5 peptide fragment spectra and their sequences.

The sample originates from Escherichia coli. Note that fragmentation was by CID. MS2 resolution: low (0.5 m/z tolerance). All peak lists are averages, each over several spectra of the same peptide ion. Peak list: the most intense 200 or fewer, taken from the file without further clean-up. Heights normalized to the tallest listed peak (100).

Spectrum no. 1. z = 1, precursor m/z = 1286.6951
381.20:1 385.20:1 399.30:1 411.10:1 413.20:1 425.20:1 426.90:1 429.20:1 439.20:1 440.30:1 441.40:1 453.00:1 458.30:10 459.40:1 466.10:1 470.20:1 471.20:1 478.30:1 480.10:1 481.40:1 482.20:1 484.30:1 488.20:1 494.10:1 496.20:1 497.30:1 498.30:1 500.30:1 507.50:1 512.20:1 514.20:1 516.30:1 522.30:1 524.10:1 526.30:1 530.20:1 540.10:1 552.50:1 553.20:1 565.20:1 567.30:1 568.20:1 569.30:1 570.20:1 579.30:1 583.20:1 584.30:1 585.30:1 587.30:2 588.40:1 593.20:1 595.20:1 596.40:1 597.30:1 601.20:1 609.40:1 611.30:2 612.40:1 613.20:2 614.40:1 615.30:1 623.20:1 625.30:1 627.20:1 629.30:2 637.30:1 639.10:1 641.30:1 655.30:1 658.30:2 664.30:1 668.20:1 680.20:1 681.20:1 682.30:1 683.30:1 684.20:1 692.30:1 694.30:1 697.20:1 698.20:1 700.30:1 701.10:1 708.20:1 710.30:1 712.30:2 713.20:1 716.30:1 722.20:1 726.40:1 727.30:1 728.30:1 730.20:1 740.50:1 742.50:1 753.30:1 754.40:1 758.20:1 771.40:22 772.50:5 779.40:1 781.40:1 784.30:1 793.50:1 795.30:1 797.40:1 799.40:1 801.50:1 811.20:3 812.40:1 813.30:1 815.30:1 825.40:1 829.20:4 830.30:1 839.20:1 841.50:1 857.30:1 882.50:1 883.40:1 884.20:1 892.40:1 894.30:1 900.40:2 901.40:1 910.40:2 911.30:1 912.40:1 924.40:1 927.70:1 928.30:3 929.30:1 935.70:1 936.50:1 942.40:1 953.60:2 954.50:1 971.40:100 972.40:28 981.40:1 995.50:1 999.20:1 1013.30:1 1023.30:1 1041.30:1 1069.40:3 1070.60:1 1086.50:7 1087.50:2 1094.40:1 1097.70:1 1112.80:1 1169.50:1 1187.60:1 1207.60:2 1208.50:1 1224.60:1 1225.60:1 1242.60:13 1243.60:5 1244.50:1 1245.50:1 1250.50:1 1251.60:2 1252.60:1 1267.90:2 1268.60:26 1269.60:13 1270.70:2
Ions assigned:
458.30,y4
459.40,y4 13C
771.40,y7
772.50,y7 13C
811.20,b8-H2O
928.30,b9
929.30,b9 13C
971.40,y9
972.40,y9 13C
1086.50,y10
1087.50,y10 13C
1268.60,precursor-H2O
Best hit: VTDAEIAEVLAR
P(correct): 0.99
Could also be: none found
Chemical formula: C55H95N15O20; Bond coverage: 5 of 11; Protein match: Chaperone protein ClpB (clpB, P63284); Residues: 531-542; Order not shown by the fragments: V1-T2, A4-E5, I6-E8, L10-R12

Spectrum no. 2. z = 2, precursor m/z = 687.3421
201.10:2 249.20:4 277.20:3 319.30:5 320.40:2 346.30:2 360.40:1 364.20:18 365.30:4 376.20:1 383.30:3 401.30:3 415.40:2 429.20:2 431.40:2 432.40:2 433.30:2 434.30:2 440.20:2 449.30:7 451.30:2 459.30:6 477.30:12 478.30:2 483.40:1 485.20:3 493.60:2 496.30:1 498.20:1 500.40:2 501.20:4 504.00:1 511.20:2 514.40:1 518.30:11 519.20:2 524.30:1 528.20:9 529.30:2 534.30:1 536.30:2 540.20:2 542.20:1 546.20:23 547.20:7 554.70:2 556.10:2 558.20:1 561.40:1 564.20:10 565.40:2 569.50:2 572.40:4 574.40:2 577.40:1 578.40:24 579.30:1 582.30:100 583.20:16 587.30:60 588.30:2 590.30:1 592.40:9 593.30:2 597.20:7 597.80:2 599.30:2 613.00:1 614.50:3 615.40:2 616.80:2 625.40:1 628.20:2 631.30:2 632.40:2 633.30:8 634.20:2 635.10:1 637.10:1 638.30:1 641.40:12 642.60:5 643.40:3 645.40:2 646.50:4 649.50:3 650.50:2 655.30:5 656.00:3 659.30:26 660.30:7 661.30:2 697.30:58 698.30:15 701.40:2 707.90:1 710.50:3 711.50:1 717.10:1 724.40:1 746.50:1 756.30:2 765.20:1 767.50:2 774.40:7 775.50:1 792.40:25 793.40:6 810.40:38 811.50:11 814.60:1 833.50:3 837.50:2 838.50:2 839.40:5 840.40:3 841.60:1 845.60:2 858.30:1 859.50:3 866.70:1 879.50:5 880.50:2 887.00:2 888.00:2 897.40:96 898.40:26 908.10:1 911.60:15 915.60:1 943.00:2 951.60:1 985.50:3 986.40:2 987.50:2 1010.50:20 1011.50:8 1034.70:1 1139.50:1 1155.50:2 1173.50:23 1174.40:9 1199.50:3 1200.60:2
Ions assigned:
346.30,b3-H2O
364.20,b3
365.30,b3 13C
459.30,b4-H2O
477.30,b4
478.30,b4 13C
485.20,y3
536.30,a5
546.20,b5-H2O
547.20,b5-H2O 13C
564.20,y4-H2O or b5
578.40,y9-H2O 2+
582.30,y4
583.20,y4 13C
587.30,y9 2+
659.30,b6-H2O
660.30,b6-H2O 13C
697.30,y5
698.30,y5 13C
774.40,b7-H2O
775.50,b7-H2O 13C
792.40,b7
810.40,y6
811.50,y6 13C
879.50,y7-H2O
880.50,y7-H2O 13C
897.40,y7
898.40,y7 13C
1010.50,y8
1011.50,y8 13C
1173.50,y9
1174.40,y9 13C
1199.50,b10
1200.60,b10 13C
Best hit: TVYLSLDPYM(ox)R
P(correct): 0.99
Could also be: none found
Chemical formula: C62H96N14O19S; Bond coverage: 8 of 10; Protein match: NADPH-dependent curcumin reductase (curA, P76113); Residues: 45-55; Order not shown by the fragments: T1-V2, Y9-M10

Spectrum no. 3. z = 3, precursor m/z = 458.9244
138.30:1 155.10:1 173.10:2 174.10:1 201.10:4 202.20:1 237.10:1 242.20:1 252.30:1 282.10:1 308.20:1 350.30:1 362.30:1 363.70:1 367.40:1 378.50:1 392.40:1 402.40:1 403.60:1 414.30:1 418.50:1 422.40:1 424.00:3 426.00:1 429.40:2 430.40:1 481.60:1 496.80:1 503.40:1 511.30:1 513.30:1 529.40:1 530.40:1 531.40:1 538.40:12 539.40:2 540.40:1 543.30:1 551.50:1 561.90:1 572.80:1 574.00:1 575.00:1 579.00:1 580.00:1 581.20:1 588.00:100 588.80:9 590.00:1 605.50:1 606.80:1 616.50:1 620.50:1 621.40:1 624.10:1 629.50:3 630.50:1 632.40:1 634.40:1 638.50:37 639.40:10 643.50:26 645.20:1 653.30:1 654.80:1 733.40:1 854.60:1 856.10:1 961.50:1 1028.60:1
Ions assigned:
201.10,b2
424.00,y7 2+
538.40,y9 2+
588.00,y10 2+
629.50,y11-H2O 2+
638.50,y11 2+
Best hit: VTVNDITETVRK
P(correct): 0.90
Could also be: none found
Chemical formula: C58H103N17O21; Bond coverage: 4 of 11; Protein match: 2',3'-cyclic-nucleotide 2'-phosphodiesterase/3'-nucleotidase (cpdB, P08331); Residues: 196-207; Order not shown by the fragments: N4-D5, I6-K12

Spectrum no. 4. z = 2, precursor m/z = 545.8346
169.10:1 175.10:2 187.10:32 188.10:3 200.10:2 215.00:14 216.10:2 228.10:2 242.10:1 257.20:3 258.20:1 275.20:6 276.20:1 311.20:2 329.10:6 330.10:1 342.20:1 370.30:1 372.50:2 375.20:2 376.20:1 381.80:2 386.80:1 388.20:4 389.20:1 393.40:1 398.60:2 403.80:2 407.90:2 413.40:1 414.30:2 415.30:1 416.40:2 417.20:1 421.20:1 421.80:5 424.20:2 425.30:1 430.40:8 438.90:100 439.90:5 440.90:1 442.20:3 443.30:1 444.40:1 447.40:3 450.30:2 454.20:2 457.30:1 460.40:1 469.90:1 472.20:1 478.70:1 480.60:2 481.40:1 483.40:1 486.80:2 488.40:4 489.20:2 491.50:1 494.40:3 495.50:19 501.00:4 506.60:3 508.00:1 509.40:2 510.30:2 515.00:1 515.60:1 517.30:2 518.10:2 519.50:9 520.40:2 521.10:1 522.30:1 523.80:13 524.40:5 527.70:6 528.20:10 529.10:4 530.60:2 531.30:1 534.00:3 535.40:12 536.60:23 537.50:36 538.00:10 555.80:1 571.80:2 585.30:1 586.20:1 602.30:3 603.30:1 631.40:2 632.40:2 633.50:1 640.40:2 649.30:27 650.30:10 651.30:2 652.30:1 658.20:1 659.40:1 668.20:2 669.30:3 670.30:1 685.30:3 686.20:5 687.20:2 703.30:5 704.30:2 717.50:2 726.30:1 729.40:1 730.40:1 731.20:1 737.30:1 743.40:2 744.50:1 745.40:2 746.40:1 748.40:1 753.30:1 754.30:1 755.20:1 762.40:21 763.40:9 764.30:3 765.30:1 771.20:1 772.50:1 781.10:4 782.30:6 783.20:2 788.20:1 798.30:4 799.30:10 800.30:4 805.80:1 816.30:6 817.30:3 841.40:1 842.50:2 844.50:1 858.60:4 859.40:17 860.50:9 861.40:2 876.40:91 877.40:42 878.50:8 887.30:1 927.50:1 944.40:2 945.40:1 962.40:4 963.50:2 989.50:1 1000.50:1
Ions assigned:
187.10,a2
215.00,b2
257.20,y2-H2O
275.20,y2
329.10,b3
388.20,y3
438.90,y7 2+
442.20,b4
495.50,y8 2+
528.20,a5
535.40,y4
536.60,precursor-H2O 2+
649.30,y5
650.30,y5 13C
685.30,b6-H2O
686.20,b6-NH3
687.20,b6-NH3 13C
703.30,b6
704.30,b6 13C
762.40,y6
763.40,y6 13C
798.30,b7-H2O
799.30,b7-NH3
800.30,b7-NH3 13C
816.30,b7
817.30,b7 13C
859.40,y7-NH3
860.50,y7-NH3 13C
876.40,y7
877.40,y7 13C
944.40,b8
945.40,b8 13C
Best hit: TLNLNFIKK
P(correct): 0.99
Could also be: none found
Chemical formula: C51H87N13O13; Bond coverage: 8 of 8; Protein match: Bifunctional purine biosynthesis protein PurH (purH, P15639); Residues: 215-223; Order not shown by the fragments: none

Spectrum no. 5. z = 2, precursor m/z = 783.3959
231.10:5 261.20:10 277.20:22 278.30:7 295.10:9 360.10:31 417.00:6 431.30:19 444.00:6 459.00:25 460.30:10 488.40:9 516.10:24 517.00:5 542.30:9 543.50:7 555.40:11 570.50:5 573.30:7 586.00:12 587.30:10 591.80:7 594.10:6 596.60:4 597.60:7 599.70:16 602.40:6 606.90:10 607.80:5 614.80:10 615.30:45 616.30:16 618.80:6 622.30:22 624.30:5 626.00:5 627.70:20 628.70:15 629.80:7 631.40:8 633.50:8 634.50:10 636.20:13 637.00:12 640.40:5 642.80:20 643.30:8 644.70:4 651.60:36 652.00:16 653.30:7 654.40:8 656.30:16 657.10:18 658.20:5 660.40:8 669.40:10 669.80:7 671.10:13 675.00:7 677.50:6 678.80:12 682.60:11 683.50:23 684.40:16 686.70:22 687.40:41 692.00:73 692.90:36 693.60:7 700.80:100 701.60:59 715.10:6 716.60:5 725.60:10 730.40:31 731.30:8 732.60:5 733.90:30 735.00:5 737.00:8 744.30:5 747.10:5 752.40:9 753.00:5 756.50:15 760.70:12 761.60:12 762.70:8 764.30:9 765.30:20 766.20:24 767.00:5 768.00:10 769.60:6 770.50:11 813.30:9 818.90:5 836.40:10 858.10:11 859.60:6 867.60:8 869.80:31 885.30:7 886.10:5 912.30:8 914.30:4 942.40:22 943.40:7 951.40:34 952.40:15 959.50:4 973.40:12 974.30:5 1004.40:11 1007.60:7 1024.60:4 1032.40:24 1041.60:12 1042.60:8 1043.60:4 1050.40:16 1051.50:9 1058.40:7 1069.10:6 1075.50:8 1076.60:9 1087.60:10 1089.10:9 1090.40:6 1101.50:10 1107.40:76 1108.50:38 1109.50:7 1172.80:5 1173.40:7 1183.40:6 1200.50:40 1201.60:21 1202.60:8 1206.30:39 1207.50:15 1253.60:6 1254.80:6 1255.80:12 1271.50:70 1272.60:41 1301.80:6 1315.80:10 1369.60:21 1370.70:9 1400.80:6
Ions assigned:
295.10,y2
360.10,b3
459.00,b4
516.10,b5
517.00,b5 13C
587.30,a6
615.30,b6
616.30,b6 13C
700.80,b13 2+
730.40,b7
731.30,b7 13C
733.90,y13 2+
836.40,y7
951.40,y8
952.40,y8 13C
973.40,b9
974.30,b9 13C
1032.40,y9-H2O
1050.40,y9
1051.50,y9 13C
1087.60,b10
1090.40,y10-NH3
1107.40,y10
1108.50,y10 13C
1183.40,b11-NH3
1200.50,b11
1201.60,b11 13C
1206.30,y11
1207.50,y11 13C
1253.60,b12-H2O
1271.50,b12
1272.60,b12 13C
1369.60,y12
1370.70,y12 13C
Best hit: VPYVGVDKDNLAEF
P(correct): 0.99
Could also be: none found
Chemical formula: C72H108N16O23; Bond coverage: 12 of 13; Protein match: D-galactose/methyl-galactoside binding periplasmic protein MglB (mglB, P0AEE5); Residues: 316-329; Order not shown by the fragments: K8-D9